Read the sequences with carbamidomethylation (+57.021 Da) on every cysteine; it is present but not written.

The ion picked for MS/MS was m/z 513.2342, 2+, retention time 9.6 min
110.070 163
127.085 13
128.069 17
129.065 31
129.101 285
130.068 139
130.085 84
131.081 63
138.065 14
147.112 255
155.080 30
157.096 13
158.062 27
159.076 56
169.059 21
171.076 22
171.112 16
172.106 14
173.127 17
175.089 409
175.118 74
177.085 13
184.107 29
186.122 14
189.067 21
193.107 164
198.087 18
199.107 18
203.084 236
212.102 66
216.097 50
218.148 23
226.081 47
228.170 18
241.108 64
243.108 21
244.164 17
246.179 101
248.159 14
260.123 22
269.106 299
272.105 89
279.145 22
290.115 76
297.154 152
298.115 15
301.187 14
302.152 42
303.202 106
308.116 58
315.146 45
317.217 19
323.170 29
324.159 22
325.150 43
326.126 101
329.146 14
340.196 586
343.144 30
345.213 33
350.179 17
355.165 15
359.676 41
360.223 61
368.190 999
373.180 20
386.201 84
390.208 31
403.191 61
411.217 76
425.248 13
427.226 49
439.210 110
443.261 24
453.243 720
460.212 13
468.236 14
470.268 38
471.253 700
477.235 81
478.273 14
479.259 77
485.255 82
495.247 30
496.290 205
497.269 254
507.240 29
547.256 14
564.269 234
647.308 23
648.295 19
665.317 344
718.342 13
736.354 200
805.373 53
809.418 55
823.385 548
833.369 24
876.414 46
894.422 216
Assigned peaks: y1 +R at 175.118; y3 +SQ at 390.208; y4 +S at 477.235; y5 +S at 564.269; y6 +T at 665.317; y7 +A at 736.354; y8 +S at 823.385; y9 +A at 894.422; b2 +MA at 203.084; b3 +S at 290.115; y3-17 at 373.180; y4-17 at 460.212; y6-18 at 647.308; y6-17 at 648.295; y6-18^2 at 324.159; y7-18 at 718.342; y7-18^2 at 359.676; y8-18 at 805.373; y8-18^2 at 403.191; y9-18 at 876.414; b3-18 at 272.105; b4-18 at 343.144; a2 at 175.089; SAT internal at 260.123
Proposed peptide: MASATSSSQR (confident, 99%)
Share of listed intensity explained: 29%; Bond coverage: 8 of 9; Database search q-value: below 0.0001; Species: Homo sapiens; Order taken from the database: S8-Q9

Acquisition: Taxon: Homo sapiens. RIPA lysis, anti-FLAG M2 bead immunoprecipitation, FASP trypsin digestion; nanoLC (C18, 60 min gradient) on Orbitrap Exploris 480 with FAIMS (-40/-60 V), DDA HCD, label-free. Sample conditions: strain: A549; material: cell lysate immunoprecipitate; extract: anti-FLAG immunoprecipitation. Proteolytic enzyme: trypsin. Instrument: Orbitrap Exploris 480, HCD.